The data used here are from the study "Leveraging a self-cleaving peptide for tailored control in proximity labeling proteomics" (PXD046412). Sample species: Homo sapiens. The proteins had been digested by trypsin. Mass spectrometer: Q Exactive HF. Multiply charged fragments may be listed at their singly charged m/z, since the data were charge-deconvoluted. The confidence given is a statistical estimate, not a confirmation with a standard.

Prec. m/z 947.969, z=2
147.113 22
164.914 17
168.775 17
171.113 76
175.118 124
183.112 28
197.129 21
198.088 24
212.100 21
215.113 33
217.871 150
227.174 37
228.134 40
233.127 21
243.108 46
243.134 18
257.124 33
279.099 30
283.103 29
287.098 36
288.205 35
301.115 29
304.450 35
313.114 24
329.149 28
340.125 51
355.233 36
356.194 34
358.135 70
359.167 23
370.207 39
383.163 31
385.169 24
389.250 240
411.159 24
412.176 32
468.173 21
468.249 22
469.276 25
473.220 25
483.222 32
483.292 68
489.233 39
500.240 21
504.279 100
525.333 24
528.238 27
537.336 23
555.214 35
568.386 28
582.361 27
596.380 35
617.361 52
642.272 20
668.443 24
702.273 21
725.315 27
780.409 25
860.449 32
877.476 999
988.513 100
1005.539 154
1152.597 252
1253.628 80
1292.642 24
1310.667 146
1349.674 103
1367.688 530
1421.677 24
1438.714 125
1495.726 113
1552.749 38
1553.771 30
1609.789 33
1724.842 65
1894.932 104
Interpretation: VADGGGAGGTFQPYLDTLR
Confidence: 99%
PTMs: none | Protein: Signal recognition particle receptor subunit beta (SRPRB, Q9Y5M8) | Taxon: Homo sapiens | Precursor neutral mass: 1893.923 Da | Residues the ladder does not order: V1-A2
Marked peaks: 175.118 y1 | 288.205 y2 | 389.250 y3 | 504.279 y4 | 617.361 y5 | 780.409 y6 | 877.476 y7 | 1005.539 y8 | 1152.597 y9 | 1253.628 y10 | 1310.667 y11 | 1367.688 y12 | 1438.714 y13 | 1495.726 y14 | 1552.749 y15 | 1609.789 y16 | 1724.842 y17 | 171.113 b2 | 528.238 b7 | 642.272 b9 | 860.449 y7-NH3 | 988.513 y8-NH3 | 1292.642 y11-H2O | 1349.674 y12-H2O | 1421.677 y13-NH3 | 725.315 b10-H2O | 500.240 a7 | 243.108 internal-GGGA | 287.098 internal-DGGG | 301.115 internal-ADGG | 489.233 internal-PYLD